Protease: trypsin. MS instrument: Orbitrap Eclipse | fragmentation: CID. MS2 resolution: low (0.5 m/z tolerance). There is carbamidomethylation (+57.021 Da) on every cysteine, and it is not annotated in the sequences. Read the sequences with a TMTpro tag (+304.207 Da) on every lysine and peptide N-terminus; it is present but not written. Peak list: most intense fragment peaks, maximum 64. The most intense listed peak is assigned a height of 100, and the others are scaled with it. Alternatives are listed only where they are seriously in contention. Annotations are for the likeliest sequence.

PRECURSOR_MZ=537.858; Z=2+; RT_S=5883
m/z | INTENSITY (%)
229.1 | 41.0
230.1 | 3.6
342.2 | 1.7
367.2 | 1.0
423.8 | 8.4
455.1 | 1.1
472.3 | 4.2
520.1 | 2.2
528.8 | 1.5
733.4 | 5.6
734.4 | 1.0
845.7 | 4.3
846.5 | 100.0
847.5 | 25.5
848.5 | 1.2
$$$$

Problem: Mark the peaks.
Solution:
229.1	y2 +PL
342.2	y3 +L
733.4	b4
846.5	b5 +L
734.4	b4 13C
847.5	b5 13C

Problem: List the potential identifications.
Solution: TLTLLPL
ID confidence: fairly confident
Runners-up: TLTLIPL - doubtful

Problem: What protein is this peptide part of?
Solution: S-arrestin (SAG, P10523), residues 281 to 287; number of other genes with the same peptide: 2.

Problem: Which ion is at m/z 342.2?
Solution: The identity of the m/z 342.2 peak is y3: the last 3 residues (LPL), charge 1+.